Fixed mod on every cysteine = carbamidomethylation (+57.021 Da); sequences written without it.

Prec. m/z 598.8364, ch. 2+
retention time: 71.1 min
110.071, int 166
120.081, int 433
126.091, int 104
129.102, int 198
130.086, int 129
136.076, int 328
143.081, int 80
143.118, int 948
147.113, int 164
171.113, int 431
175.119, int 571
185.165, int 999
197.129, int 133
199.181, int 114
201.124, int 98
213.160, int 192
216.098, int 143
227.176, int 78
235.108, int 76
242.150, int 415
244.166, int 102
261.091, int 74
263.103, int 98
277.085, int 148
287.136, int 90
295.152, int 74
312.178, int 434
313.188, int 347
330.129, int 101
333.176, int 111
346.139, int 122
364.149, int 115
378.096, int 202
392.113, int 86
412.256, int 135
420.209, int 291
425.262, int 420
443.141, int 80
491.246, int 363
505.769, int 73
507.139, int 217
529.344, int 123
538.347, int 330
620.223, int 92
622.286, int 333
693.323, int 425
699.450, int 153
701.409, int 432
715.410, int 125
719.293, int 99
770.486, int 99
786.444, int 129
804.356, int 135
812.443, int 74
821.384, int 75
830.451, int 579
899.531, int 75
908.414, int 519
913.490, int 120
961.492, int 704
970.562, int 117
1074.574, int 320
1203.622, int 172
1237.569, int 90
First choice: [Gln->pyro-Glu]-QSVIADAIQLR (prob. 90%)
Calculated monoisotopic mass: 1195.6561 Da | Mass error: +1.8 ppm | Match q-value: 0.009 | Species: Dehalobacter restrictus | Neutral mass: 1195.658 Da | Order not fixed by the main ion series: Q1-V3, D6-A7, I8-L10
Interpreted peaks: {"175.119": "y1", "529.344": "y4", "715.410": "y6", "786.444": "y7", "899.531": "y8"}
Looks chimeric with: AVAAVFDTISQAMASGEK [z=3] - y1 147.113, b2 171.113, b3 242.150, b4 313.188, y3 333.176, b5 412.256, y4 420.209, y5 491.246, y6 622.286, y7 693.323, y8 821.384, y9 908.414, y12 1237.569

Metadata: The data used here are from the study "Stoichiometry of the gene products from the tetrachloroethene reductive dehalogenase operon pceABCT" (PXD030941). The sample is from Dehalobacter restrictus. Protein digestion was performed with trypsin. Data were collected with HCD fragmentation on Orbitrap Exploris 480.